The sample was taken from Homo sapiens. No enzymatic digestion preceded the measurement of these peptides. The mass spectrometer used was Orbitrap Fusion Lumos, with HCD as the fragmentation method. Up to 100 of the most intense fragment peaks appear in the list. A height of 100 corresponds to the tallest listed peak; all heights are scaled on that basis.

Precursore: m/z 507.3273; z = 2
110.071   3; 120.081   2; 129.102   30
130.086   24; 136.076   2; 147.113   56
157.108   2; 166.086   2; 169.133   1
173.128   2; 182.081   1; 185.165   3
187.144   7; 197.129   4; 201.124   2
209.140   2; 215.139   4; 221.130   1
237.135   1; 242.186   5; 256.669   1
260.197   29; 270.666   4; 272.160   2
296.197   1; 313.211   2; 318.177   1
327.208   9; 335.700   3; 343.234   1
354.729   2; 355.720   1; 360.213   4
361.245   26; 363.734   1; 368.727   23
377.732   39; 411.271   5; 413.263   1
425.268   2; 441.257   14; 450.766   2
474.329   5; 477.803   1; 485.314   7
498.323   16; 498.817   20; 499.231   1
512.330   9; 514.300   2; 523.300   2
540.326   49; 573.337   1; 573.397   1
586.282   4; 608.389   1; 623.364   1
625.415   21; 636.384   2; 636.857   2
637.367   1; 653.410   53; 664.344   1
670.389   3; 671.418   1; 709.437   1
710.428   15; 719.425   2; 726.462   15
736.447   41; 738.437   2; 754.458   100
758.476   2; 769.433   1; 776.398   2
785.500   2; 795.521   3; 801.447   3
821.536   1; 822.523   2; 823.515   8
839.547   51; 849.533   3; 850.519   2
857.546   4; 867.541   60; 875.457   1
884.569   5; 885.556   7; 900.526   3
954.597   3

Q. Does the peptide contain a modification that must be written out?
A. No modifications to list.

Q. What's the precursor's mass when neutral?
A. A neutral mass of 1012.640 Da follows from (m/z − 1.00728) × 2.

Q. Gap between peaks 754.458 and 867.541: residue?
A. The observed gap, 113.083, agrees with the residue mass of leucine or isoleucine (L/I), 113.084.

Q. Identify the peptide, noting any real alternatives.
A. RVGQVITIK [very high, 99%]

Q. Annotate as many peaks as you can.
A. 129.102 (y1-H2O) | 130.086 (y1-NH3) | 147.113 (y1) | 187.144 (internal-IT-CO) | 197.129 (internal-IT-H2O) | 215.139 (internal-IT) | 221.130 (b4^2) | 242.186 (y2-H2O) | 260.197 (y2) | 270.666 (b5^2) | 327.208 (b6^2) | 343.234 (y3-H2O) | 361.245 (y3) | 368.727 (b7-H2O^2) | 377.732 (b7^2) | 413.263 (a4) | 425.268 (b8-H2O^2) | 441.257 (b4) | 474.329 (y4) | 498.323 (precursor-H2O^2) | 498.817 (precursor-NH3^2) | 512.330 (a5) | 523.300 (b5-NH3) | 540.326 (b5) | 573.397 (y5) | 625.415 (a6) | 636.384 (b6-NH3) | 653.410 (b6) | 726.462 (a7) | 736.447 (b7-H2O) | 754.458 (b7) | 758.476 (y7) | 839.547 (a8) | 849.533 (b8-H2O) | 850.519 (b8-NH3) | 857.546 (y8) | 867.541 (b8)

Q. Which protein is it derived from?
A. Acetyl-coenzyme A thioesterase (ACOT12, Q8WYK0), residues 66 to 74.

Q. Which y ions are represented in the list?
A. y1, y2, y3, y4, y5, y7 and y8.

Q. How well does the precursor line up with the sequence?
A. The calculated m/z equals 507.3269; accordingly, the error equals +0.7 ppm.